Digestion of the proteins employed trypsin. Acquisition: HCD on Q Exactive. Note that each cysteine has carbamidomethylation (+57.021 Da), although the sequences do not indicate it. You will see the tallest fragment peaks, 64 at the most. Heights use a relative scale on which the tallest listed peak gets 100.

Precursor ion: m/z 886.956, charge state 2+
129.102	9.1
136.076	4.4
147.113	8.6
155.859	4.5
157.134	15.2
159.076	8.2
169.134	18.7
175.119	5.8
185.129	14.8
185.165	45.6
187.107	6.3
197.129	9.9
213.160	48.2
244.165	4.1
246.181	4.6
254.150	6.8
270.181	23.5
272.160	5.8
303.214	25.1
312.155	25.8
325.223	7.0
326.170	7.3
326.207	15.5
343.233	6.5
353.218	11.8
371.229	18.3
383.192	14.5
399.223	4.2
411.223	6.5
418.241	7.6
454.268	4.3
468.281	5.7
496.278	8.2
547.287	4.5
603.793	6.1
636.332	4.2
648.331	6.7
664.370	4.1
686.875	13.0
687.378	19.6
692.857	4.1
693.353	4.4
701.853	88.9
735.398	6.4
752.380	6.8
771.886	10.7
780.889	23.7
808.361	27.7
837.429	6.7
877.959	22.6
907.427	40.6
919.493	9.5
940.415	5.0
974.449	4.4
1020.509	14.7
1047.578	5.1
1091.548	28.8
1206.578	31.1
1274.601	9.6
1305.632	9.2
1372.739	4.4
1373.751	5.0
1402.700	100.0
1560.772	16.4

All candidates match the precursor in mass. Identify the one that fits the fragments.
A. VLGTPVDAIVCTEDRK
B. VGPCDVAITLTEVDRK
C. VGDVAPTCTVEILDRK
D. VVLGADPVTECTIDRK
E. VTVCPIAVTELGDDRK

Option A.

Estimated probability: 0.90
Annotation: y12 (1402.700) | y12++ (701.853) | b2 (213.160) | a2 (185.165) | y7 (907.427) | y10 (1206.578) | y9 (1091.548) | y6 (808.361) | int PVD (312.155) | y2 (303.214) | y14++ (780.889) | b3 (270.181) | precursor-H2O++ (877.959) | int PV-CO (169.134) | b4 (371.229) | y14 (1560.772) | int AI-CO (157.134) | int AI (185.129) | y8 (1020.509) | int PVDA (383.192) | b4-H2O (353.218) | y14-H2O++ (771.886) | int PV (197.129) | y1-H2O (129.102) | y1 (147.113) | int GT (159.076) | int PVDAI (496.278) | y3 (418.241) | int LGT-H2O (254.150) | y13++ (752.380) | y5 (648.331) | y15++ (837.429) | a4 (343.233) | b8-H2O (735.398) | y10++ (603.793) | int LGT (272.160) | b5 (468.281) | y4 (547.287) | int VDAI (399.223) | b7-H2O (664.370)